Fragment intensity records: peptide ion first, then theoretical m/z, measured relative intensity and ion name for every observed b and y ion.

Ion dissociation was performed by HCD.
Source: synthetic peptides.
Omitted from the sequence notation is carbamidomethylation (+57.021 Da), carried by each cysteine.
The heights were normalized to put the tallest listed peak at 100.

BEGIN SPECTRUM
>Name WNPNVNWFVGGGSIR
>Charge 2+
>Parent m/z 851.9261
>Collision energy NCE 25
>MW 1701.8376
Mass | rel. int. | assignment
:-: | :-: | :-:
175.119 | 4 | y(1)
301.130 | 10 | b(2)
546.299 | 15 | y(6)
611.294 | 6 | b(5)
645.368 | 7 | y(7)
701.865 | 100 | y(13)^2
758.886 | 4 | y(14)^2
792.436 | 14 | y(8)
978.516 | 7 | y(9)
1092.558 | 20 | y(10)
1191.627 | 4 | y(11)
1305.670 | 2 | y(12)
1402.723 | 23 | y(13)
END SPECTRUM

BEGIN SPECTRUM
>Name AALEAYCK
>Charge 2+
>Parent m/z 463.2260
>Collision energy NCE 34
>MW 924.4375
Mass | rel. int. | assignment
:-: | :-: | :-:
143.081 | 40 | b(2)
147.113 | 13 | y(1)
256.166 | 10 | b(3)
271.126 | 4 | y(4)^2
307.143 | 100 | y(2)
385.208 | 4 | b(4)
470.207 | 37 | y(3)
541.244 | 72 | y(4)
670.286 | 67 | y(5)
783.371 | 32 | y(6)
854.408 | 8 | y(7)
END SPECTRUM

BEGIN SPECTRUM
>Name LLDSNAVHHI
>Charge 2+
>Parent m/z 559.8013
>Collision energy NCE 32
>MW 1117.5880
Mass | rel. int. | assignment
:-: | :-: | :-:
132.102 | 3 | y(1)
227.175 | 27 | b(2)
269.161 | 24 | y(2)
342.202 | 11 | b(3)
389.204 | 5 | y(7)^2
406.220 | 38 | y(3)
446.717 | 15 | y(8)^2
494.254 | 8 | b(9)^2
503.259 | 21 | y(9)^2
505.288 | 12 | y(4)
576.325 | 13 | y(5)
614.314 | 3 | b(6)
690.368 | 11 | y(6)
777.400 | 29 | y(7)
850.442 | 3 | b(8)
892.427 | 100 | y(8)
987.501 | 3 | b(9)
1005.511 | 17 | y(9)
END SPECTRUM

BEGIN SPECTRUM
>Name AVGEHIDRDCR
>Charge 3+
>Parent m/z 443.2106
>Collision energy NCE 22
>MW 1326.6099
Mass | rel. int. | assignment
:-: | :-: | :-:
171.113 | 9 | b(2)
335.150 | 6 | y(2)
417.698 | 1 | y(6)^2
486.227 | 6 | y(7)^2
497.241 | 2 | b(9)^2
550.749 | 2 | y(8)^2
579.259 | 100 | y(9)^2
628.794 | 5 | y(10)^2
END SPECTRUM

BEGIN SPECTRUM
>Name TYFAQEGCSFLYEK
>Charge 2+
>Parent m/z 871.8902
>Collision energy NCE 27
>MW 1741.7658
Mass | rel. int. | assignment
:-: | :-: | :-:
147.113 | 11 | y(1)
265.118 | 97 | b(2)
276.155 | 22 | y(2)
412.187 | 61 | b(3)
439.219 | 42 | y(3)
483.224 | 22 | b(4)
552.303 | 20 | y(4)
611.282 | 9 | b(5)
630.782 | 13 | y(10)^2
666.300 | 7 | y(11)^2
699.371 | 11 | y(5)
739.835 | 33 | y(12)^2
740.325 | 29 | b(6)
786.403 | 20 | y(6)
797.346 | 2 | b(7)
821.366 | 4 | y(13)^2
946.434 | 16 | y(7)
1003.455 | 100 | y(8)
1132.498 | 83 | y(9)
1191.478 | 2 | b(10)
1260.557 | 48 | y(10)
1304.562 | 3 | b(11)
1331.594 | 58 | y(11)
1478.662 | 29 | y(12)
END SPECTRUM

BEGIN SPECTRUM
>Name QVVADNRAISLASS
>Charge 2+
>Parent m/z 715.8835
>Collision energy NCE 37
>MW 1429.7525
Mass | rel. int. | assignment
:-: | :-: | :-:
106.050 | 20 | y(1)
193.082 | 59 | y(2)
228.134 | 73 | b(2)
264.119 | 9 | y(3)
327.203 | 20 | b(3)
398.240 | 2 | b(4)
427.728 | 2 | b(8)^2
527.786 | 6 | b(10)^2
783.411 | 9 | b(7)
804.457 | 5 | y(8)
854.448 | 11 | b(8)
918.500 | 72 | y(9)
967.532 | 10 | b(9)
1033.527 | 24 | y(10)
1054.564 | 20 | b(10)
1104.564 | 59 | y(11)
1167.648 | 9 | b(11)
1203.633 | 100 | y(12)
1238.685 | 6 | b(12)
1302.701 | 6 | y(13)
END SPECTRUM

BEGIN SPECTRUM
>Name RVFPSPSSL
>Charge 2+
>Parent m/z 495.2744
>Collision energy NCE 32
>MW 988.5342
Mass | rel. int. | assignment
:-: | :-: | :-:
132.102 | 21 | y(1)
219.134 | 34 | y(2)
250.653 | 2 | b(4)^2
256.177 | 4 | b(2)
294.169 | 2 | b(5)^2
306.166 | 2 | y(3)
386.211 | 3 | b(7)^2
403.245 | 24 | b(3)
490.251 | 2 | y(5)
500.298 | 3 | b(4)
587.330 | 100 | b(5)
771.415 | 32 | b(7)
858.447 | 19 | b(8)
END SPECTRUM

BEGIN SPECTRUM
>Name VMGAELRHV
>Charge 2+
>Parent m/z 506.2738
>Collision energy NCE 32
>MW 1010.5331
Mass | rel. int. | assignment
:-: | :-: | :-:
118.086 | 2 | y(1)
231.116 | 10 | b(2)
255.145 | 5 | y(2)
288.138 | 6 | b(3)
362.709 | 3 | y(6)^2
391.219 | 9 | y(7)^2
411.246 | 4 | y(3)
447.734 | 2 | b(8)^2
456.740 | 22 | y(8)^2
524.330 | 15 | y(4)
653.373 | 13 | y(5)
724.410 | 8 | y(6)
757.403 | 2 | b(7)
781.432 | 100 | y(7)
894.461 | 1 | b(8)
912.472 | 23 | y(8)
END SPECTRUM

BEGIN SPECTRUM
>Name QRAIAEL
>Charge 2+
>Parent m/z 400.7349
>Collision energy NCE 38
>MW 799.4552
Mass | rel. int. | assignment
:-: | :-: | :-:
132.102 | 100 | y(1)
285.167 | 27 | b(2)
356.204 | 48 | b(3)
469.288 | 61 | b(4)
540.325 | 62 | b(5)
669.368 | 31 | b(6)
END SPECTRUM

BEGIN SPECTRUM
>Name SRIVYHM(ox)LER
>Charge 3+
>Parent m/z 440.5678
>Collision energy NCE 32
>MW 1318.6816
Mass | rel. int. | assignment
:-: | :-: | :-:
175.119 | 30 | y(1)
244.140 | 7 | b(2)
304.162 | 12 | y(2)
351.174 | 9 | y(5)^2
357.224 | 12 | b(3)
378.711 | 30 | b(6)^2
417.246 | 39 | y(3)
432.705 | 2 | y(6)^2
452.229 | 8 | b(7)^2
456.293 | 35 | b(4)
482.239 | 1 | y(7)^2
508.771 | 1 | b(8)^2
538.781 | 1 | y(8)^2
564.281 | 21 | y(4)
619.356 | 100 | b(5)
701.340 | 4 | y(5)
756.415 | 7 | b(6)
END SPECTRUM

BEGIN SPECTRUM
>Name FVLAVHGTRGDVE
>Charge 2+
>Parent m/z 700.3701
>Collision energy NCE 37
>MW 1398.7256
Mass | rel. int. | assignment
:-: | :-: | :-:
148.060 | 9 | y(1)
247.144 | 100 | b(2)
360.228 | 49 | b(3)
431.265 | 19 | b(4)
435.707 | 57 | y(8)^2
485.241 | 8 | y(9)^2
520.760 | 7 | y(10)^2
530.334 | 1 | b(5)
575.278 | 4 | y(5)
577.302 | 11 | y(11)^2
626.836 | 2 | y(12)^2
667.393 | 2 | b(6)
676.326 | 7 | y(6)
733.348 | 71 | y(7)
870.406 | 91 | y(8)
969.475 | 37 | y(9)
1040.512 | 38 | y(10)
1153.611 | 35 | b(11)
1252.680 | 1 | b(12)
END SPECTRUM

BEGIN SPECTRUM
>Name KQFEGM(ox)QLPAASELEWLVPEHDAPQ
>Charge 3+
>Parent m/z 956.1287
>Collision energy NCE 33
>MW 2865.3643
Mass | rel. int. | assignment
:-: | :-: | :-:
147.076 | 18 | y(1)
244.129 | 100 | y(2)
257.161 | 3 | b(2)
315.166 | 5 | y(3)
397.177 | 2 | y(7)^2
404.229 | 3 | b(3)
433.197 | 3 | b(7)^2
489.739 | 4 | b(8)^2
533.272 | 5 | b(4)
538.266 | 4 | b(9)^2
567.252 | 17 | y(5)
573.784 | 6 | b(10)^2
590.293 | 2 | b(5)
596.293 | 1 | y(10)^2
609.303 | 10 | b(11)^2
652.819 | 5 | b(12)^2
696.295 | 2 | y(6)
717.340 | 10 | b(13)^2
737.329 | 4 | b(6)
773.882 | 6 | b(14)^2
781.878 | 2 | y(13)^2
793.348 | 76 | y(7)
838.403 | 8 | b(15)^2
865.387 | 7 | b(7)
892.416 | 29 | y(8)
931.443 | 6 | b(16)^2
978.471 | 30 | b(8)
987.985 | 2 | b(17)^2
1005.500 | 9 | y(9)
1146.561 | 4 | b(10)
1191.579 | 5 | y(10)
1217.598 | 4 | b(11)
1304.630 | 1 | b(12)
1305.613 | 1 | y(23)^2
1312.129 | 2 | b(23)^2
1320.622 | 2 | y(11)
1433.706 | 1 | y(12)
END SPECTRUM

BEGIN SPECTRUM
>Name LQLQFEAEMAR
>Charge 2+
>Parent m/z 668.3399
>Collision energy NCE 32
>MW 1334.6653
Mass | rel. int. | assignment
:-: | :-: | :-:
175.119 | 10 | y(1)
242.150 | 100 | b(2)
246.156 | 3 | y(2)
355.234 | 12 | b(3)
377.197 | 10 | y(3)
483.293 | 3 | b(4)
506.239 | 8 | y(4)
577.276 | 22 | y(5)
706.319 | 27 | y(6)
853.387 | 70 | y(7)
981.446 | 46 | y(8)
1090.524 | 1 | b(9)
1094.530 | 92 | y(9)
1222.589 | 1 | y(10)
END SPECTRUM

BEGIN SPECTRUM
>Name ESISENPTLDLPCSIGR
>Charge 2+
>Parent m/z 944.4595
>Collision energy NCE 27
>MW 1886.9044
Mass | rel. int. | assignment
:-: | :-: | :-:
175.119 | 3 | y(1)
217.082 | 10 | b(2)
232.140 | 18 | y(2)
330.166 | 6 | b(3)
345.224 | 3 | y(3)
417.198 | 6 | b(4)
432.257 | 5 | y(4)
546.241 | 5 | b(5)
592.287 | 4 | y(5)
614.821 | 15 | y(11)^2
660.284 | 11 | b(6)
671.843 | 8 | y(12)^2
689.340 | 74 | y(6)
757.336 | 2 | b(7)
779.880 | 2 | y(14)^2
802.424 | 30 | y(7)
836.422 | 2 | y(15)^2
858.384 | 2 | b(8)
917.451 | 43 | y(8)
971.468 | 2 | b(9)
1030.535 | 13 | y(9)
1086.495 | 3 | b(10)
1131.583 | 10 | y(10)
1199.579 | 4 | b(11)
1228.635 | 100 | y(11)
1342.678 | 29 | y(12)
1471.721 | 7 | y(13)
1558.753 | 8 | y(14)
END SPECTRUM